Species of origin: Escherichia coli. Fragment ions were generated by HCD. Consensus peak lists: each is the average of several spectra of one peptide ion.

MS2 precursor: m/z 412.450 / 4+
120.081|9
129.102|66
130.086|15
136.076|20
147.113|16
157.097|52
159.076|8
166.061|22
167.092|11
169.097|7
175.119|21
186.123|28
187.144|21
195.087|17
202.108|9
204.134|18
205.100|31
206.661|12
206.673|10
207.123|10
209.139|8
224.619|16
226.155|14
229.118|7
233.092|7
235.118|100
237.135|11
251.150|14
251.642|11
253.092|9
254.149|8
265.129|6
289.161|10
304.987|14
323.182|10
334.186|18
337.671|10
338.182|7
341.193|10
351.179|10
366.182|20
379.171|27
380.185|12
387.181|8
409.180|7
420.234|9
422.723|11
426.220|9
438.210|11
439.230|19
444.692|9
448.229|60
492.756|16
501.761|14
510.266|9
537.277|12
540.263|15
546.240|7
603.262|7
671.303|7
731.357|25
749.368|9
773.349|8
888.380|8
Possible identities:
1. PHVNVGTIGH[Phospho]VDHGK (good)
Mods: phosphorylation on H10
Theoretical neutral mass: 1645.7726 Da
Residues the ladder does not order: P1-H2, V5-D12
What each peak is: y1 (147.113); y2 (204.134); y3 (341.193); b2 (235.118); b3 (334.186); b4 (448.229); b4++ (224.619); y1-H2O (129.102); y1-NH3 (130.086); y2-H2O (186.123); y3-H2O (323.182); y4-H2O (438.210); y5-H2O (537.277); a2 (207.123); a4 (420.234); internal HVN (351.179); internal VDHG (409.180)